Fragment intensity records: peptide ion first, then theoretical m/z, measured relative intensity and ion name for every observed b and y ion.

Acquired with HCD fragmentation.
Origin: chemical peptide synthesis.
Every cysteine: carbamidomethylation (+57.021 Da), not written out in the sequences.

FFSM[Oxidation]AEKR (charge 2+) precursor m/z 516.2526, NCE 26
175.1190	10	y1+
295.1441	28	b2+
303.2139	27	y2+
325.6682	3	y5++
369.1842	49	y6++
382.1761	6	b3+
432.2565	6	y3+
442.7184	44	y7++
503.2936	16	y4+
529.2115	2	b4+
600.2487	2	b5+
650.3290	11	y5+
729.2913	6	b6+
737.3610	100	y6+
857.3862	1	b7+
884.4294	10	y7+

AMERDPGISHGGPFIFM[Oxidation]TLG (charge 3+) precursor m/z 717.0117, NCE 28
189.1234	9	y2+
547.7560	3	b10++
603.2555	27	b5+
604.7775	11	b12++
726.8381	56	b14++
783.3801	100	b15++
844.4274	4	y7+
856.9143	60	b16++
870.4138	7	b8+
930.4320	21	b17++
957.4459	6	b9+
980.9559	10	b18++
1094.5048	5	b10+
1208.5477	3	b12+

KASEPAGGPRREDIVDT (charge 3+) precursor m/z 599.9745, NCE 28
120.0655	2	y1+
200.1394	6	b2+
235.0925	4	y2+
287.1714	1	b3+
334.1609	1	y3+
398.2034	2	b9++
416.2140	3	b4+
447.2449	1	y4+
579.2991	6	y10++
584.3038	1	b6+
607.8098	1	y11++
618.8258	1	b12++
641.3253	2	b7+
643.3284	1	y12++
676.3393	7	b13++
691.8548	35	y13++
732.8813	1	b14++
756.3761	5	y14++
782.4155	1	b15++
799.8921	75	y15++
835.4106	100	y16++
839.9290	1	b16++

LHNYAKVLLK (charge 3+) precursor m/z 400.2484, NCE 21
147.1128	26	y1+
236.6783	6	y4++
251.1503	28	b2+
260.1969	6	y2+
300.7258	2	y5++
336.2444	1	y6++
364.1979	2	b6++
365.1932	4	b3+
373.2809	11	y3+
413.7321	7	b7++
417.7760	2	y7++
470.2742	18	b8++
472.3493	22	y4+
474.7975	39	y8++
526.8162	17	b9++
528.2565	12	b4+
543.3269	100	y9++
599.2936	19	b5+
600.4443	9	y5+
671.4814	5	y6+
727.3886	5	b6+
939.5411	6	b8+
948.5877	2	y8+

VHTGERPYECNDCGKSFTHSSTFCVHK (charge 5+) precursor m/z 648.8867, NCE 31
147.1128	18	y1+
237.1346	100	b2+
284.1717	17	y2+
338.1823	8	b3+
483.2291	7	y8++
594.9399	19	y15+++
615.2720	6	b10++
671.2965	9	y17+++
672.2935	12	b11++
690.3392	16	y5+
719.3326	15	y12++
729.8069	12	b12++
783.3801	6	y13++
791.3868	17	y6+
811.8908	12	y14++
878.4189	24	y7+
891.9061	6	y15++
953.3954	5	b24+++
965.4509	26	y8+

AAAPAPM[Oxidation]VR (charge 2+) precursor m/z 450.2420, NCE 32
143.0815	75	b2+
175.1190	5	y1+
214.1186	14	b3+
259.6414	29	y4++
274.1874	2	y2+
295.1600	4	y5++
311.1714	2	b4+
343.6863	57	y6++
379.2049	5	y7++
382.2085	1	b5+
421.2228	2	y3+
518.2755	100	y4+
589.3126	34	y5+
686.3654	65	y6+
757.4025	6	y7+
828.4396	1	y8+

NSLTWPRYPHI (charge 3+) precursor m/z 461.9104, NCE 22
132.1019	3	y1+
202.0822	17	b2+
269.1608	7	y2+
315.1663	8	b3+
366.2136	3	y3+
391.7190	27	y6++
484.7587	34	y7++
535.2825	100	y8++
591.8246	78	y9++
626.8147	3	b10++
635.3406	46	y10++
782.4308	23	y6+

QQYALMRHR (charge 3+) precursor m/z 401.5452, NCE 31
175.1190	57	y1+
300.1634	15	y4++
312.1779	11	y2+
356.7054	32	y5++
392.2240	68	y6++
468.2790	2	y3+
473.7556	100	y7++
514.7584	3	b8++
537.7849	10	y8++

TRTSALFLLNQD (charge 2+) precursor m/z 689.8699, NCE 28
134.0448	3	y1+
258.1561	7	b2+
262.1034	38	y2+
359.2037	1	b3+
376.1463	37	y3+
389.2163	8	b7++
445.7584	17	b8++
489.2303	10	y4+
502.3004	5	b9++
517.2729	12	b5+
559.3218	2	b10++
623.3511	16	b11++
630.3569	41	b6+
777.4254	75	b7+
890.5094	100	b8+
1003.5935	87	b9+
1117.6365	48	b10+
1121.5837	1	y10+

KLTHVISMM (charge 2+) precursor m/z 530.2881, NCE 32
150.0583	100	y1+
240.6501	4	b4++
242.1863	4	b2+
281.0988	50	y2+
290.1843	12	b5++
343.2340	5	b3+
346.7263	19	b6++
368.1308	13	y3+
390.2423	55	b7++
455.7626	8	b8++
480.2929	46	b4+
579.3613	60	b5+
692.4454	39	b6+
717.3422	4	y6+
779.4774	62	b7+
818.3899	3	y7+
910.5179	24	b8+
931.4740	3	y8+

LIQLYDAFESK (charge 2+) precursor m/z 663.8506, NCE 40
147.1128	55	y1+
227.1754	51	b2+
234.1448	100	y2+
355.2340	42	b3+
363.1874	41	y3+
510.2558	45	y4+
581.2930	59	y5+
696.3199	43	y6+
859.3832	39	y7+
1100.5259	7	y9+

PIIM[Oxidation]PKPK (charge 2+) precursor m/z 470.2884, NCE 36
147.1128	38	y1+
211.1441	60	b2+
244.1656	100	y2+
324.2282	20	b3+
372.2605	5	y3+
469.3133	53	y4+
471.2636	21	b4+
616.3487	17	y5+
729.4327	34	y6+
842.5168	18	y7+

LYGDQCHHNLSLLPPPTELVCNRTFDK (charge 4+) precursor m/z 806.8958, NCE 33
147.1128	10	y1+
262.1397	4	y2+
277.1547	9	b2+
334.1761	2	b3+
409.2082	2	y3+
449.2031	2	b4+
526.2645	11	y13+++
558.6154	19	y14+++
563.2302	12	b9++
619.7722	12	b10++
641.3165	2	y10++
663.2882	33	b11++
719.8303	23	b12++
740.3666	24	y12++
762.3843	4	b20+++
776.3723	15	b13++
784.4107	3	y20+++
788.8931	67	y13++
837.4194	100	y14++
893.9614	6	y15++
940.4305	11	y7+
983.4763	4	y25+++
1011.4101	3	b8+
1039.4989	7	y8+
1152.5830	4	y9+
1382.6732	3	y11+
1438.6532	5	b12+
1479.7261	11	y12+
1551.7373	5	b13+
1576.7788	9	y13+
1673.8315	4	y14+